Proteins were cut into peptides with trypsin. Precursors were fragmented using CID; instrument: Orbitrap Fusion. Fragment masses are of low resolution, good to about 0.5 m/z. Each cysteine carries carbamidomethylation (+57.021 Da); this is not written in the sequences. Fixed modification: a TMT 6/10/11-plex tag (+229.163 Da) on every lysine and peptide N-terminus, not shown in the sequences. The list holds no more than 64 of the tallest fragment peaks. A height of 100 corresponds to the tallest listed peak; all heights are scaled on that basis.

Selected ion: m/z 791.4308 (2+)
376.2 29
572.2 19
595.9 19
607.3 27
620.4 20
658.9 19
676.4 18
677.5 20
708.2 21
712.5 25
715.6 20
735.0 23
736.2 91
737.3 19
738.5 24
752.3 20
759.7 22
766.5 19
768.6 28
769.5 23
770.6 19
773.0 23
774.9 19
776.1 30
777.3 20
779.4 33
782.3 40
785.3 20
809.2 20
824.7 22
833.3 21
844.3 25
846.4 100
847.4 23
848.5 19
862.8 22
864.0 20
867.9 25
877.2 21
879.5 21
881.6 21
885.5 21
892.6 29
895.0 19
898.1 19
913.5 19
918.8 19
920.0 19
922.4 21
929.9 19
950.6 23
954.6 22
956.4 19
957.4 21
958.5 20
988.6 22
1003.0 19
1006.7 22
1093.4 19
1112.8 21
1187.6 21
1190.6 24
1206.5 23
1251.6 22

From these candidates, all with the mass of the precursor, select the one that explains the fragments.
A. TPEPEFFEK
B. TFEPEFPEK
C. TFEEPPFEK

TFEEPPFEK, labeled C.

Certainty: 90%
Peak assignments: y1 (376.2); b3 (607.3); b4 (736.2); b4+i (737.3); precursor-H2O^2 (782.3); b5 (833.3); y5 (846.4); y5+i (847.4); y6-H2O (957.4); b8 (1206.5); y8 (1251.6)